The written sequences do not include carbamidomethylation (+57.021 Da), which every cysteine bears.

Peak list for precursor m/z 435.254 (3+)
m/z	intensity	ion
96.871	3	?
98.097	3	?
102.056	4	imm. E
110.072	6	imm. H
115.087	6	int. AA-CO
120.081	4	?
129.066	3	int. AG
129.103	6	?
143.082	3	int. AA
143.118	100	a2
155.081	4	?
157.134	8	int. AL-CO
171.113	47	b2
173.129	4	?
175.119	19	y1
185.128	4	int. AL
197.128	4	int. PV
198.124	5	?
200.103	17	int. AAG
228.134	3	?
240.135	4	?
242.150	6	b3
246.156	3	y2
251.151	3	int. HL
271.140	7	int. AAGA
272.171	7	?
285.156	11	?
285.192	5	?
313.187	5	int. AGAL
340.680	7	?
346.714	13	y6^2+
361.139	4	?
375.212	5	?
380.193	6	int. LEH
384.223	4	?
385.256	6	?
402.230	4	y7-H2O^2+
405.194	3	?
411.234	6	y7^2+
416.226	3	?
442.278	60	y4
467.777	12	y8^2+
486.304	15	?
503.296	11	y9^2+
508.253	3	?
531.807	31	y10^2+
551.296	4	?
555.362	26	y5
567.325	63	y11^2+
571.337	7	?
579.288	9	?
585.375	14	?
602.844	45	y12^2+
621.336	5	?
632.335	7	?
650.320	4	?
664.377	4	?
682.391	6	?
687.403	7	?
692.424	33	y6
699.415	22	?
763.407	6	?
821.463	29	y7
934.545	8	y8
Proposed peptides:
#1 VAAGALEHLPVAR | near certain
Modifications: none; Formula: C58H98N18O16; Backbone bonds with an ion: 11 of 12; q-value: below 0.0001; Neutral mass: 1302.740 Da

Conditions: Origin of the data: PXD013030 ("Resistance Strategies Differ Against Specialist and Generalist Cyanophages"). The sample: organism: Synechococcus; treatment: cyanophage infection. Digestion was done with trypsin. Fragmentation by HCD; spectra measured on Q Exactive.